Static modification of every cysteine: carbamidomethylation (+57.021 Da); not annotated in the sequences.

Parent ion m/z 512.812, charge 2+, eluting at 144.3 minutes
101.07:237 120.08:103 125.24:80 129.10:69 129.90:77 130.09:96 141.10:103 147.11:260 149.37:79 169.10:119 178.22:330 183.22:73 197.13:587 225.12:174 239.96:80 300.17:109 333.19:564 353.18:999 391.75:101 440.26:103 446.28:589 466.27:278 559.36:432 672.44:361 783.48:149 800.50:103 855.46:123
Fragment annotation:
* 147.11 = y1
* 333.19 = y2
* 446.28 = y3
* 559.36 = y4
* 672.44 = y5
* 800.50 = y6
* 225.12 = b2
* 353.18 = b3
* 466.27 = b4
* 129.10 = y1-H2O
* 130.09 = y1-NH3
* 783.48 = y6-NH3
* 197.13 = a2
* 300.17 = LW internal
* 101.07 = imm Q
Matches:
1. (pyro)-QIQLLLWK - 0.50
2. (pyro)-QLQLLLWK - 0.50

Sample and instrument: Taxon: Homo sapiens. The sample: material: retinal pigment epithelium, organelle-enriched fraction; clinical group: early AMD (Minnesota Grading System stage 2). Protein cleavage by trypsin. The instrument in this experiment was Orbitrap Fusion Lumos.